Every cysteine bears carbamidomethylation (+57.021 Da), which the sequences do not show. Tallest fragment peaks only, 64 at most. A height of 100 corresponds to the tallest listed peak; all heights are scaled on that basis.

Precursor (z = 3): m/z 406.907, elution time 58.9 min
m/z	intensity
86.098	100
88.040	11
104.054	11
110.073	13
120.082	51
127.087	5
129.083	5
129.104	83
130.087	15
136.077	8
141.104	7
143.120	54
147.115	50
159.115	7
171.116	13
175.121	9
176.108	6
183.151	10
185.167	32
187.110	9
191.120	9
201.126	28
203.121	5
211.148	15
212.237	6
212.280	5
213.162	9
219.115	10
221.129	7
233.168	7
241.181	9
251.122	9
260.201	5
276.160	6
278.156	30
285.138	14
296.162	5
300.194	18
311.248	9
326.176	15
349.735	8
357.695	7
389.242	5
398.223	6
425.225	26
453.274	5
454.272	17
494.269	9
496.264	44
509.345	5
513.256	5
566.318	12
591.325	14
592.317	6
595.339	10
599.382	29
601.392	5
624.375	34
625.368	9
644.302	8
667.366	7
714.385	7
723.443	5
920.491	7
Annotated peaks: y(1) +K = 147.115, y(2) +M = 278.156, y(3) +F = 425.225, y(4) +A = 496.264, y(5) +V = 595.339, y(8) +PLD = 920.491, b(2) +GL = 171.116, b(5) +KPL = 509.345, b(6) +D = 624.375, b(7) +V = 723.443, y(1)-H2O = 129.104, y(1)-NH3 = 130.087, b(3)-H2O²⁺ = 141.104, a(2) = 143.120, internal-AF-CO = 191.120, internal-AF = 219.115, internal-PLD = 326.176, internal-KPLD = 454.272, L/I immonium = 86.098, D immonium = 88.040, M immonium = 104.054, F immonium = 120.082
Assignment: GLKPLDVAFMK
ID confidence: firm
Mods: none | Bond coverage: 8 of 10 | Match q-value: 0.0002 | Species: Homo sapiens | Measured neutral mass: 1217.699 Da | Termini: one end was not made by the enzyme

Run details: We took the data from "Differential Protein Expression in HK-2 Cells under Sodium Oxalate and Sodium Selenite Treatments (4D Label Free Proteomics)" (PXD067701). The material is from Homo sapiens. Urea lysis, FASP trypsin digestion; nanoLC (EASY nLC 1200, 30 cm C18, 150 min gradient) on Q Exactive HF-X, data-dependent acquisition, HCD top 60. Digested with trypsin. Precursors were fragmented using HCD.